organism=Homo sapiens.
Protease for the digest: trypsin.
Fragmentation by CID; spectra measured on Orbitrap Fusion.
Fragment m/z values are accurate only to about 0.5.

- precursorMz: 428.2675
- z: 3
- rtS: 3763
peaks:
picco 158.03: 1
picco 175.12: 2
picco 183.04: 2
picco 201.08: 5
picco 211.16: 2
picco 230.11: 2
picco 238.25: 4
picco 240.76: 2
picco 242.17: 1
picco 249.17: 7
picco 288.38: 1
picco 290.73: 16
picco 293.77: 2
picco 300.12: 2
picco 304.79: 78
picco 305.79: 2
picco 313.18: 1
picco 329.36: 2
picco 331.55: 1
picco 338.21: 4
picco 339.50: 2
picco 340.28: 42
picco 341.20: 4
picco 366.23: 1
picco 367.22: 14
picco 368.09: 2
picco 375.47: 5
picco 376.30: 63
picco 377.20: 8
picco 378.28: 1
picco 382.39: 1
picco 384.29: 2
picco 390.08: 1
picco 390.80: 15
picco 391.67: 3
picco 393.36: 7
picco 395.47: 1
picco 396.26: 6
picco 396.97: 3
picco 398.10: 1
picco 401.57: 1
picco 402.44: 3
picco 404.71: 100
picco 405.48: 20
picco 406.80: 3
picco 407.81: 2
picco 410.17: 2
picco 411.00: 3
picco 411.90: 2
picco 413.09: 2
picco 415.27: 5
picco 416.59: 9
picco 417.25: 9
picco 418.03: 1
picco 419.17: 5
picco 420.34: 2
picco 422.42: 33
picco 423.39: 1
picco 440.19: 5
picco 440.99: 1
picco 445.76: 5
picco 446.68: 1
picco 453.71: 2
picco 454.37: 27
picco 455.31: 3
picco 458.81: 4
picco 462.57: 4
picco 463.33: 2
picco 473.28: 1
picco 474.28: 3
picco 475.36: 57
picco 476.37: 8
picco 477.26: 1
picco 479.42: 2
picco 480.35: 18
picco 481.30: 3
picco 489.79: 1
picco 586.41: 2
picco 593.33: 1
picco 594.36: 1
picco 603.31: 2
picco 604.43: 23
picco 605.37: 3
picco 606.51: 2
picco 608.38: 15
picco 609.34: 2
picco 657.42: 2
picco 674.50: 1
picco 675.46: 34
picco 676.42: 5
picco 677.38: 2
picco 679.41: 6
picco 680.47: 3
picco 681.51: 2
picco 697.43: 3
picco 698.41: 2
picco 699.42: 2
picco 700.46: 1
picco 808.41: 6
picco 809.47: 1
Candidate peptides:
1) [+229.1629]-HLQAEVK[+229.1629] [0.99]
Molecular formula: C52[13C]8H101N13[15N]2O15
Precursor mass error: -0.3 ppm
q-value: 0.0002
Matched peaks: 304.79 b3 2+, 338.21 y4 2+, 340.28 b4 2+, 367.22 b1, 368.09 b1 13C, 376.30 y1, 377.20 y1 13C, 402.44 y5 2+, 404.71 b5 2+, 422.42 parent-H2O 3+, 454.37 b6 2+, 458.81 y6 2+, 475.36 y2, 476.37 y2 13C, 480.35 b2, 481.30 b2 13C, 604.43 y3, 605.37 y3 13C, 608.38 b3, 609.34 b3 13C, 675.46 y4, 676.42 y4 13C, 679.41 b4, 680.47 b4 13C, 808.41 b5, 809.47 b5 13C